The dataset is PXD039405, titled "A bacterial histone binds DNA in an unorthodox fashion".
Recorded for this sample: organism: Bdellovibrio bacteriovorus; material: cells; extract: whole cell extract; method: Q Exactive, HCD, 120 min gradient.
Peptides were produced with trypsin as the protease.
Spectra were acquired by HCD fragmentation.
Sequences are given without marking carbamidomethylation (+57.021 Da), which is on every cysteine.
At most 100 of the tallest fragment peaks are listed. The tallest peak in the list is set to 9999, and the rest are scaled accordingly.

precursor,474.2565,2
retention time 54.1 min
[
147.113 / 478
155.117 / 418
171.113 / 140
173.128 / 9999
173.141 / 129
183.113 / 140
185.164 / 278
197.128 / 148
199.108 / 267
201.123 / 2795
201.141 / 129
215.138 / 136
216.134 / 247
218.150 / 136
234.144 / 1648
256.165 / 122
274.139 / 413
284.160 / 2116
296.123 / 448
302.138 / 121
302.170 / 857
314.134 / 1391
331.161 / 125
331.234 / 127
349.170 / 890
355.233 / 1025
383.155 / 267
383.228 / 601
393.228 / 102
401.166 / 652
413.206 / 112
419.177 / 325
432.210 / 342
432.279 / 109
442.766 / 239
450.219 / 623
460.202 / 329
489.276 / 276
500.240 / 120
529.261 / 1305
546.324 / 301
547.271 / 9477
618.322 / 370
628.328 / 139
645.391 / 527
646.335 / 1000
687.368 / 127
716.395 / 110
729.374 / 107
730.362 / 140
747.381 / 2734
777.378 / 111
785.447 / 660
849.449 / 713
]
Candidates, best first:
1. SLTVPTDSK, 0.99
Modifications: none; Molecular formula: C40H70N10O16; Mass error: +1.4 ppm; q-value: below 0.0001; Protein match: UDP-3-O-acylglucosamine N-acyltransferase (lpxD, Q6MPA8); Position in protein: 72-80; Species: Bdellovibrio bacteriovorus; Precursor neutral mass: 946.498 Da
What each peak is: 147.113 y1, 234.144 y2, 349.170 y3, 450.219 y4, 547.271 y5, 274.139 y5^2, 646.335 y6, 747.381 y7, 201.123 b2, 302.170 b3, 216.134 y2-H2O, 331.161 y3-H2O, 432.210 y4-H2O, 529.261 y5-H2O, 628.328 y6-H2O, 729.374 y7-H2O, 730.362 y7-NH3, 183.113 b2-H2O, 284.160 b3-H2O, 383.228 b4-H2O, 173.128 a2, 171.113 int(PT-CO), 197.128 int(VP), 199.108 int(PT), 215.138 int(LT), 296.123 int(PTD-H2O), 314.134 int(PTD), 401.166 int(PTDS)